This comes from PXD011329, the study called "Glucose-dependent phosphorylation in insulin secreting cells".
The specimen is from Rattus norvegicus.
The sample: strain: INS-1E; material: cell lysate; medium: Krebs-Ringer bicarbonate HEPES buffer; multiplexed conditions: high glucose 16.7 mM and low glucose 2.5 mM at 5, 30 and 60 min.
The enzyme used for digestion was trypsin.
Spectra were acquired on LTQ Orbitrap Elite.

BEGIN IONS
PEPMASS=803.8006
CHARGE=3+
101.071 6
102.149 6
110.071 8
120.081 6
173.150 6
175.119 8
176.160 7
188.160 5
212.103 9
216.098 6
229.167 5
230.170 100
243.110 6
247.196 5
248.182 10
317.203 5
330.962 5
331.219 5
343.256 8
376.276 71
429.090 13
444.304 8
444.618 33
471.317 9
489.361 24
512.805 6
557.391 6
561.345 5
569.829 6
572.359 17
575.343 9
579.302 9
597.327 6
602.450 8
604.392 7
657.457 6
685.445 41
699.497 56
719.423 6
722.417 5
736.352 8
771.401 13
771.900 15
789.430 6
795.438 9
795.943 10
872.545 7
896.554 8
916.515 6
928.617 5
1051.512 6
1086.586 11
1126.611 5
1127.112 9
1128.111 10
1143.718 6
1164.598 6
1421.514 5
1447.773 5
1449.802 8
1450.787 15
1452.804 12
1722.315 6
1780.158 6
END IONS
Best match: (+229.16)-IQTLPNQNQSQTQPLLK(+229.16)
Conf.: very strong
Modified residues: a TMT 6/10/11-plex tag on the N-terminus and a TMT 6/10/11-plex tag on K17; Theoretical neutral mass: 2408.3793 Da; Error: +0.3 ppm; Backbone bonds with an ion: 10 of 16; Measured neutral mass: 2408.380 Da
Fragment ions:
| m/z | ion |
|---|---|
| 376.276 | y1 |
| 489.361 | y2 |
| 602.450 | y3 |
| 699.497 | y4 |
| 928.617 | y6 |
| 343.256 | b1 |
| 471.317 | b2 |
| 572.359 | b3 |
| 685.445 | b4 |
| 896.554 | b6 |
| 657.457 | a4 |
| 101.071 | Q immonium |
| 230.170 | whole tag |